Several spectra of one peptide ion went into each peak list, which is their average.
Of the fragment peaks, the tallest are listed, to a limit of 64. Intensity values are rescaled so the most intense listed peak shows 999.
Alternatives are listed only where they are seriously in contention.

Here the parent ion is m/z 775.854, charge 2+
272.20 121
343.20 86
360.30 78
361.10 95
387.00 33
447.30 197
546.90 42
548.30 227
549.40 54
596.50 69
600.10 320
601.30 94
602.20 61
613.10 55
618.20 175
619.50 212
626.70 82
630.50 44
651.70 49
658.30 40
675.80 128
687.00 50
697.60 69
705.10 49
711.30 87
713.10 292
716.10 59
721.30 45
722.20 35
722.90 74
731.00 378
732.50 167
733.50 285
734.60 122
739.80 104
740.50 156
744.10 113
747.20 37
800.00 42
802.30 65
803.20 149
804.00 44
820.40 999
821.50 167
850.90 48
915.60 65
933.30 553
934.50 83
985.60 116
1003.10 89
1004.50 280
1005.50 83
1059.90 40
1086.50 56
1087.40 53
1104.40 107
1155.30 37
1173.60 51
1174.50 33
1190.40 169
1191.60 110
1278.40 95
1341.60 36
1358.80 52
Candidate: EAC[+57.0215]WAISNATSGGAR, secure
Modified residues: carbamidomethylation on C3
Calculated mass: 1549.6943 Da
Protein: Importin subunit alpha-1 (cut15, O14063)
Location: 393-407
Stretches of unproven order: G12-R15
Assigned peaks: b3-H2O+ or y4-NH3+ = 343.20 | y4+ = 360.30 | b3+ = 361.10 | y5+ = 447.30 | y6+ = 548.30 | y6+ iso1 = 549.40 | b5-H2O+ = 600.10 | b5+ = 618.20 | y7+ = 619.50 | y13++ = 675.80 | y14++ = 711.30 | b6-H2O+ = 713.10 | b6+ = 731.00 | y8+ = 733.50 | y8+ iso1 = 734.60 | y9-H2O+ = 802.30 | y9+ = 820.40 | y9+ iso1 = 821.50 | y10+ = 933.30 | y11+ = 1004.50 | y11+ iso1 = 1005.50 | b10-H2O+ = 1086.50 | b10+ = 1104.40 | y12+ = 1190.40

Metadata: Taxon: Schizosaccharomyces pombe. Ion dissociation was performed by CID. Fragment tolerance: 0.5 m/z.